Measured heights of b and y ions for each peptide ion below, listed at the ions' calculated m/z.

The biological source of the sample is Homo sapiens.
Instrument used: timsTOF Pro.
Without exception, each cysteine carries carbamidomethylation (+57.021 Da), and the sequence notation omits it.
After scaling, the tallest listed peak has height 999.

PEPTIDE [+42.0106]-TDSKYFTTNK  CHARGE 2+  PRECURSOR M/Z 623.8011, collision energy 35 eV
259.092 654 b2
261.156 868 y2
463.251 559 y4
610.320 440 y5
637.283 125 b5
773.383 999 y6
784.351 410 b6
986.447 446 b8
988.510 725 y8
1100.490 345 b9

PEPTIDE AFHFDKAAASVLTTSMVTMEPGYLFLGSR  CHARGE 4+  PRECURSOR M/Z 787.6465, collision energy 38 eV
319.172 523 y3
432.257 921 y4
505.277 968 y9²⁺
523.756 632 b10²⁺
569.798 546 y10²⁺
573.291 609 b11²⁺
579.325 695 y5
629.833 937 b12²⁺
692.409 921 y6
774.396 999 b15²⁺
855.472 780 y7
939.975 601 b18²⁺
959.473 445 b9
1009.547 687 y9
1138.589 258 y10
1370.677 484 y12

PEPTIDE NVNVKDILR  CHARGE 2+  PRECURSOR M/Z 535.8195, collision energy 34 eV
288.203 372 y2
328.162 548 b3
401.287 536 y3
427.230 627 b4
516.314 829 y4
644.409 490 y5
670.352 614 b6
743.477 522 y6
783.436 261 b7
857.520 999 y7
956.589 255 y8

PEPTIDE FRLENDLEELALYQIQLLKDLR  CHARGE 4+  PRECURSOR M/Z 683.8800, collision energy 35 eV
288.203 610 y2
388.190 999 b6²⁺
403.230 770 y3
499.821 381 y8²⁺
531.325 533 y4
546.303 694 b4
563.851 694 y9²⁺
630.317 406 b10²⁺
644.409 880 y5
645.382 660 y10²⁺
660.346 719 b5
701.924 821 y11²⁺
737.443 719 y12²⁺
757.493 483 y6
775.373 728 b6
793.985 923 y13²⁺
885.552 491 y7
888.457 203 b7
923.028 694 y15²⁺
924.481 517 b15²⁺
998.636 804 y8
1017.500 737 b8
1126.694 102 y9
1146.543 229 b9
1330.664 262 b11

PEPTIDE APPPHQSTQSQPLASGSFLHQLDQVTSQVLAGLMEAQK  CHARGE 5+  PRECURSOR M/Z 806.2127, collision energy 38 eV
275.171 563 y2
475.251 279 y4
480.763 749 y9²⁺
500.262 378 b5
516.249 656 b10²⁺
580.278 999 b11²⁺
606.292 494 y5
628.320 302 b6
685.347 366 b13²⁺
719.376 395 y6
720.865 685 b14²⁺
776.397 215 y7
836.408 372 b17²⁺
847.434 52 y8
944.458 308 b9
960.518 523 y9
1031.490 296 b10
1099.043 488 b21²⁺
1155.585 430 b22²⁺
1159.549 64 b11
1213.098 505 b23²⁺

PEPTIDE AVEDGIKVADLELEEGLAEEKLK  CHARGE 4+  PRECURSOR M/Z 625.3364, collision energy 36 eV
260.197 682 y2
300.155 795 b3
499.761 999 b10²⁺
517.334 563 y4
585.288 753 b6
646.377 295 y5
713.383 436 b7
717.414 520 y6
812.451 63 b8
830.498 295 y7
887.520 844 y8
1016.562 520 y9
1145.605 492 y10
1258.689 577 y11

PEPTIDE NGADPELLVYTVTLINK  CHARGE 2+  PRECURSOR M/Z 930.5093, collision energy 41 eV
358.136 575 b4
584.231 646 b6
697.315 696 b7
788.488 515 y7
810.399 777 b8
951.551 686 y8
1050.619 999 y9
1163.703 414 y10
1373.695 504 b13

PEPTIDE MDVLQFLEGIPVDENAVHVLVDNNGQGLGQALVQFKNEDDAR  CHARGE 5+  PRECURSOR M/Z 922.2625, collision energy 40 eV
346.143 807 b3
587.286 706 b5
703.357 525 y12²⁺
734.354 424 b6
767.386 999 y13²⁺
852.439 696 y15²⁺
973.490 747 y18²⁺
1030.511 515 y19²⁺
1033.502 807 b9
1146.586 656 b10
1331.663 404 b24²⁺

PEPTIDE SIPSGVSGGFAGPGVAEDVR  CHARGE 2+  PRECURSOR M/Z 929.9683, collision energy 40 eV
274.187 886 y2
541.298 980 b6
589.294 471 y5
628.330 320 b7
685.352 311 b8
742.373 500 b9
745.384 669 y7
889.441 707 b10
899.458 999 y9
960.479 688 b11
970.495 773 y10
1017.500 424 b12
1117.564 226 y11
1174.585 688 y12
1231.607 415 y13
1270.643 85 b15
1318.639 151 y14

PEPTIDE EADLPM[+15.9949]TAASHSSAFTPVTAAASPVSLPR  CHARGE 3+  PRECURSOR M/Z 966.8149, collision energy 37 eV
136.589 55 y2²⁺
413.743 55 y8²⁺
429.198 432 b4
571.356 55 y5
633.364 999 y13²⁺
668.409 286 y6
673.286 408 b6
755.441 451 y7
757.422 311 y15²⁺
817.362 432 b16²⁺
826.478 347 y8
865.888 591 b17²⁺
897.515 573 y9
915.422 609 b18²⁺
965.946 414 b19²⁺
968.552 201 y10
1027.537 250 y21²⁺
1036.983 384 b21²⁺
1069.600 469 y11
1235.623 384 y25²⁺
1314.136 420 b27²⁺

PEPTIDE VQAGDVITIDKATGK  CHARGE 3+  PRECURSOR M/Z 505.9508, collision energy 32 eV
204.134 979 y2
376.219 708 y4
471.220 572 b5
504.314 659 y5
609.340 999 y12²⁺
619.341 611 y6
732.425 562 y7
833.473 699 y8
946.557 291 y9
1288.711 543 y13

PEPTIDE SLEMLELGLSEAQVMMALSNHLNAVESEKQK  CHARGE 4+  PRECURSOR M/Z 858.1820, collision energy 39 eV
330.166 502 b3
403.266 481 y3
424.230 378 y7²⁺
461.206 999 b4
532.309 108 y4
574.291 713 b5
619.341 335 y5
641.841 481 y11²⁺
703.333 437 b6
742.379 373 y13²⁺
798.921 248 y14²⁺
816.417 119 b7
834.439 799 y15²⁺
847.452 405 y7
873.439 340 b8
899.959 907 y16²⁺
965.480 524 y17²⁺
986.523 454 b9
1015.014 470 y18²⁺
1032.532 270 y9
1073.555 108 b10
1079.043 680 y19²⁺
1145.616 49 y10
1179.083 49 y21²⁺
1202.597 302 b11
1222.599 599 y22²⁺
1273.634 227 b12
1279.141 313 y23²⁺
1307.652 421 y24²⁺

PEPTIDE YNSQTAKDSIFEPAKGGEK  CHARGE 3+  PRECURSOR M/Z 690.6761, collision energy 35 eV
408.217 583 y8²⁺
481.751 742 y9²⁺
498.225 911 b9²⁺
589.330 707 y6
686.383 548 y7
789.412 849 y15²⁺
815.426 999 y8
853.441 902 y16²⁺
896.957 592 y17²⁺
953.979 654 y18²⁺
962.494 875 y9
1108.527 345 b10

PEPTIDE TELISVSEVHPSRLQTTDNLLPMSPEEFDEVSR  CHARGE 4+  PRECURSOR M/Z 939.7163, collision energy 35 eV
457.266 731 b4
544.298 731 b5
554.251 999 y9²⁺
597.767 916 y10²⁺
711.814 574 y12²⁺
881.400 583 y7
1010.443 379 y8
1107.495 592 y9
1111.077 879 b20²⁺
1167.619 860 b21²⁺
1194.527 546 y10
1281.665 305 b23²⁺
1325.568 509 y11